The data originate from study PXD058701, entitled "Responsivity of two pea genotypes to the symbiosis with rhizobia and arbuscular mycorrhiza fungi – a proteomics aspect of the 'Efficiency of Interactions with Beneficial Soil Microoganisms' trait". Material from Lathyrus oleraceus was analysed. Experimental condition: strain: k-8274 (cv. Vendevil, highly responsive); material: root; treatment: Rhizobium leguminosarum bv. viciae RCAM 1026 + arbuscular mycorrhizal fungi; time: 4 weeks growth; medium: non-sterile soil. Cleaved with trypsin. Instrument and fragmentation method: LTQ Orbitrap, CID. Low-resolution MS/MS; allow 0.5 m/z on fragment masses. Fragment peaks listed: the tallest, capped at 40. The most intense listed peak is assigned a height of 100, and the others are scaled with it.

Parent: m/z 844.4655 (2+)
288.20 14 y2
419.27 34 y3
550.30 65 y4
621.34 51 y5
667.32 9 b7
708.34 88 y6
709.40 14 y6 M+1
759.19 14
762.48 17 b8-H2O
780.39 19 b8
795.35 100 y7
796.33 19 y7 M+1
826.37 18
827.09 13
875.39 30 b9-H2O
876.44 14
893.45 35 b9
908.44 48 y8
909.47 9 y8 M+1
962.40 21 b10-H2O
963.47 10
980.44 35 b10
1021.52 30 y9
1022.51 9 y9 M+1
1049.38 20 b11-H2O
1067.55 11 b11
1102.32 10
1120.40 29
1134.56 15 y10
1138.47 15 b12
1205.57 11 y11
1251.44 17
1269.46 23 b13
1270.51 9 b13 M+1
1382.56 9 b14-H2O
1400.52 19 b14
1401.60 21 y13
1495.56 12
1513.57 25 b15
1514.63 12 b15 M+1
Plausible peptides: {"TANPVALLLSSAMMLR": "very high"}
PTMs: none
Molecular formula: C73H130N20O21S2
Precursor mass error: +0.2 ppm
Bond coverage: 12 of 15
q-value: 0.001
Source protein: Isocitrate dehydrogenase (NAD(+)) idh1 (KIW84_043148, A0A9D5ANQ3)
Protein positions: 310-325